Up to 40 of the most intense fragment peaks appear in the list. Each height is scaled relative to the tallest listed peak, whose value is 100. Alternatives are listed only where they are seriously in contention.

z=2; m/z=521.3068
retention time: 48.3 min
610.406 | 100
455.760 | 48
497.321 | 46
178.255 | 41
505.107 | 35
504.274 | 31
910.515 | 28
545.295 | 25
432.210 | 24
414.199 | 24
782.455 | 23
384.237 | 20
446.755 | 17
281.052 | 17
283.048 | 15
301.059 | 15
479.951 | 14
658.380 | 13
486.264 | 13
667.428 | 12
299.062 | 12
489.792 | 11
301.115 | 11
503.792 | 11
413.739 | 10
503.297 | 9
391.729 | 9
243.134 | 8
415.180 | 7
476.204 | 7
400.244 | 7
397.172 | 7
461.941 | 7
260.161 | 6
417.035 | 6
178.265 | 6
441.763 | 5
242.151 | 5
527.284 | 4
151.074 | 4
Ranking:
* RQVLLGDQI [very strong]
Formula: C45H80N14O14 | Cleavages seen: 6 of 8 | Protein: Proteasome subunit beta type-6 (PSMB6, P28072) | Residues: 220-228 | Protein's organism: Homo sapiens
Marked peaks: 242.151 y(2)-H2O, 243.134 y(2)-NH3, 260.161 y(2), 301.115 internal-GDQ, 384.237 b(3), 391.729 b(7)^2, 414.199 y(4)-H2O, 415.180 y(4)-NH3, 432.210 y(4), 446.755 b(8)-H2O^2, 455.760 b(8)^2, 497.321 b(4), 527.284 y(5)-H2O, 545.295 y(5), 610.406 b(5), 658.380 y(6), 667.428 b(6), 782.455 b(7), 910.515 b(8)

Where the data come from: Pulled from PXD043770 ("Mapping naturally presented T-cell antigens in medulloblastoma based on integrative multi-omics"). Sample species: Homo sapiens. Conditions of this sample: material: brain tumor tissue; clinical group: medulloblastoma; extract: HLA class I immunoprecipitation (W6/32). These are peptides measured without any protease digest. Instrument = Orbitrap Fusion Lumos; fragmentation = CID.